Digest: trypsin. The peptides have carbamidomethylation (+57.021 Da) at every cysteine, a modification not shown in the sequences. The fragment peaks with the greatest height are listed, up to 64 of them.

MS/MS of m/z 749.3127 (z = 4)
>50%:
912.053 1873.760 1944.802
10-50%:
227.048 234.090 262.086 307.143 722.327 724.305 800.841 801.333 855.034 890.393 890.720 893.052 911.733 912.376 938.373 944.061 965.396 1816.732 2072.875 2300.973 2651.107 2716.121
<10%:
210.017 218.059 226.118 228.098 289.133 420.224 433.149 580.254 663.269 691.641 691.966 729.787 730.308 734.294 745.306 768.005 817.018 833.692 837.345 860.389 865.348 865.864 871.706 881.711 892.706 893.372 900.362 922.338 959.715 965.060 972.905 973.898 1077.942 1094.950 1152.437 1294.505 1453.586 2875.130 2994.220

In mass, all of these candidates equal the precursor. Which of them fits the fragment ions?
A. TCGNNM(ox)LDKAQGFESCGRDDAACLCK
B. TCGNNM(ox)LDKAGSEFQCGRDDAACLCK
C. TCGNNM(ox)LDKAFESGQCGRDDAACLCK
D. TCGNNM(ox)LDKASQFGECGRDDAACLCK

B - TCGNNM(ox)LDKAGSEFQCGRDDAACLCK.

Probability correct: 0.99
Fragment matches: y2 307.14, y3 420.22, y4 580.25, y6 722.33, y7 837.35, y11^2 663.27, y12 1453.59, y13^2 800.84, y14^2 865.35, y15 1816.73, y16 1873.76, y17 1944.80, y17^2 972.91, y18 2072.88, y18^3 691.64, y20 2300.97, y23^3 892.71, y24^3 911.73, y25^3 965.06, b2 262.09, b4 433.15, b8 922.34, y2-18 289.13, y15-17^2 900.36, y24-17 2716.12, y25-18 2875.13, a2 234.09, precursor 2994.22, int. CG 218.06